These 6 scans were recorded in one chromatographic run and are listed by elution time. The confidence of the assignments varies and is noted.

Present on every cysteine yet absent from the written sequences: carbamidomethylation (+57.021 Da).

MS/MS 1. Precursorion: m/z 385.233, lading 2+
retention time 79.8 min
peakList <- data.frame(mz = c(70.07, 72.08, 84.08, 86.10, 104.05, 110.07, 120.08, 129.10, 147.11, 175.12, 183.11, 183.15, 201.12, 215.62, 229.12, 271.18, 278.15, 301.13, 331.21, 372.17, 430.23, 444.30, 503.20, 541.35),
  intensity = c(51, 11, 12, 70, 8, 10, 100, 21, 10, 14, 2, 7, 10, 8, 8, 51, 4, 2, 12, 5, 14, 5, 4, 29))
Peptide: IDPLVGR, medium
Fragment assignments: 70.07 imm. P, 72.08 imm. V, 86.10 imm. L/I, 175.12 y1, 201.12 a2, 229.12 b2, 271.18 y5^2+, 331.21 y3, 444.30 y4, 541.35 y5

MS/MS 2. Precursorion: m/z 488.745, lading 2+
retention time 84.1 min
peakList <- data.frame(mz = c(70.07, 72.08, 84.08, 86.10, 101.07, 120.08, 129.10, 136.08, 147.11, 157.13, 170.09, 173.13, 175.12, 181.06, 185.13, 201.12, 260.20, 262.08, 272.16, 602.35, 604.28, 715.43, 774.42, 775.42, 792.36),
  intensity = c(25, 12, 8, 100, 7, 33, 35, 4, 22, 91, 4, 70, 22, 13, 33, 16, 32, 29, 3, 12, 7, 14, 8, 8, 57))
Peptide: ALSTDWQR, low
Fragment assignments: 86.10 imm. L/I, 101.07 imm. Q, 157.13 a2, 173.13 internal-LS-CO, 175.12 y1, 185.13 b2, 201.12 internal-LS, 272.16 b3, 604.28 y4, 792.36 y6

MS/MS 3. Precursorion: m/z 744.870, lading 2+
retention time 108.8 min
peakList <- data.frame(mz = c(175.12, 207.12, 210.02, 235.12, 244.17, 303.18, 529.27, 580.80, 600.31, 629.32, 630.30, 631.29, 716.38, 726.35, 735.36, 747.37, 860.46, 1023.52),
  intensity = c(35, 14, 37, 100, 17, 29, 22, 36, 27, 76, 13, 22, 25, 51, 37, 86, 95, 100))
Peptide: ETPHYIFAPEQR isolated at M+1, fairly high
Formula: C68H98N18O20 | Bond coverage: 9 of 11
Fragment assignments: 175.12 y1, 207.12 internal-PH-CO, 235.12 internal-PH, 303.18 y2, 529.27 y4, 580.80 y9^2+, 600.31 y5, 629.32 y10^2+, 735.36 precursor-H2O^2+, 747.37 y6, 860.46 y7, 1023.52 y8

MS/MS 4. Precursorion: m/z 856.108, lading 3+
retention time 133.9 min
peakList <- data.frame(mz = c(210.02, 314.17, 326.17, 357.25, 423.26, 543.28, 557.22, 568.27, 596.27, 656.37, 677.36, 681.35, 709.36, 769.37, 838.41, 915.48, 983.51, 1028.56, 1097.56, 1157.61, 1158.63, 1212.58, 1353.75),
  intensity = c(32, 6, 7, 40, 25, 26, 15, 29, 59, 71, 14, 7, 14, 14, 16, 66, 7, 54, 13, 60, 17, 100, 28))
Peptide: IRTGDLPTENDPVELTNQNTPLK isolated at M+1, fairly high
Formula: C109H181N31O40 | Bond coverage: 9 of 22
Fragment assignments: 326.17 internal-DLP, 357.25 y3, 543.28 b5, 656.37 b6, 677.36 y12^2+, 769.37 b14^2+, 915.48 y8, 983.51 b9, 1028.56 y9, 1097.56 b10, 1157.61 y10, 1212.58 b11, 1353.75 y12

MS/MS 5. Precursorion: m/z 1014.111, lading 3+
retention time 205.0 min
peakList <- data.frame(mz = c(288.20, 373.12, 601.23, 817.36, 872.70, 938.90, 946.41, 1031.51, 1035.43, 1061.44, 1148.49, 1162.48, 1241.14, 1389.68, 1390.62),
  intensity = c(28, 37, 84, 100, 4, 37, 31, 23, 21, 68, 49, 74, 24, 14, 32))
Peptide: unknown

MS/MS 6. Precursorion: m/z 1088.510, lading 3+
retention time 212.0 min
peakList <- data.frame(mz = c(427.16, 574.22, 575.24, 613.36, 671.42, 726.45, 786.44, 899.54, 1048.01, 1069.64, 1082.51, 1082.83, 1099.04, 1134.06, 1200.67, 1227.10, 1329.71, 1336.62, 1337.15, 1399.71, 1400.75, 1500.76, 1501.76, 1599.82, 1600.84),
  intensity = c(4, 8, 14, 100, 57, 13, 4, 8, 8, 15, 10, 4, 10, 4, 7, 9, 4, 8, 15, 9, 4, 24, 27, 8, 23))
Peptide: unknown

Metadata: The biological source of the sample is Pseudomonas putida KT2440. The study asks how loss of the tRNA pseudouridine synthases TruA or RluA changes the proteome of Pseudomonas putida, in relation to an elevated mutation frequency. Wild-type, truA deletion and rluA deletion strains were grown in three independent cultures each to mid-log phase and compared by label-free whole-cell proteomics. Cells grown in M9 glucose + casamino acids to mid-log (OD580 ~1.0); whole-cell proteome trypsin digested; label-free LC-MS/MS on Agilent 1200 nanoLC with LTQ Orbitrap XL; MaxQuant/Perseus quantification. The sample: strain: PaW85 (KT2440 isogenic); material: whole cells; genotype: wild type; medium: M9 glucose + casamino acids; time: mid-log phase. Digestion protease: trypsin. The mass spectrometer used for acquisition was LTQ Orbitrap XL.